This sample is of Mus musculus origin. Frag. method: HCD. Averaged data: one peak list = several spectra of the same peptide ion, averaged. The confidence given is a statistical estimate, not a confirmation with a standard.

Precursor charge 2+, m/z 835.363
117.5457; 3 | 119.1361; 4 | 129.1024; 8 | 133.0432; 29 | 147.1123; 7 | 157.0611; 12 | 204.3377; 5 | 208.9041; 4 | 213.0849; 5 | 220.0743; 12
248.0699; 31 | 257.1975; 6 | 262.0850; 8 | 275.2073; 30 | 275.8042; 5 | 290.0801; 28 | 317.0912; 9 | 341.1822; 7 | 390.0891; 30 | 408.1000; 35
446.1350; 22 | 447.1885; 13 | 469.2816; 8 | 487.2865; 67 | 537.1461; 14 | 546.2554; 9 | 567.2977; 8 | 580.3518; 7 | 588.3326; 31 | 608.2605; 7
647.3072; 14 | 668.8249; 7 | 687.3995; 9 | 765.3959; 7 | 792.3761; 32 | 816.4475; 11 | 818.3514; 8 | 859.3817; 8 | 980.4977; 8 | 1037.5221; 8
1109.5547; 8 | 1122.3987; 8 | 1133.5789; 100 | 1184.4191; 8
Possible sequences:
- C[+57.0215]SC[+57.0215]EPGYEVTPDKK - 0.99
Modified residues: carbamidomethylation on C1 and carbamidomethylation on C3; Chemical formula: C69H108N18O26S2; Theoretical neutral mass: 1668.7124 Da; Share of listed intensity explained: 74%; Backbone bonds with an ion: 9 of 13; From protein: Latent-transforming growth factor beta-binding protein 2 (Ltbp2, O08999); Taxon: Mus musculus
Annotation: 129.1024 is y1-H2O | 133.0432 is a1 | 147.1123 is y1 | 213.0849 is int PD | 220.0743 is a2 | 248.0699 is b2 | 257.1975 is y2-H2O | 262.0850 is int C[+57.0215]E-CO | 275.2073 is y2 | 290.0801 is int C[+57.0215]E | 341.1822 is int PDK | 390.0891 is b3-H2O | 408.1000 is b3 | 447.1885 is int EPGY | 469.2816 is y4-H2O | 487.2865 is y4 | 537.1461 is b4 | 546.2554 is int PGYEV | 567.2977 is y10²⁺ | 588.3326 is y5 | 647.3072 is int PGYEVT | 687.3995 is y6 | 816.4475 is y7 | 1133.5789 is y10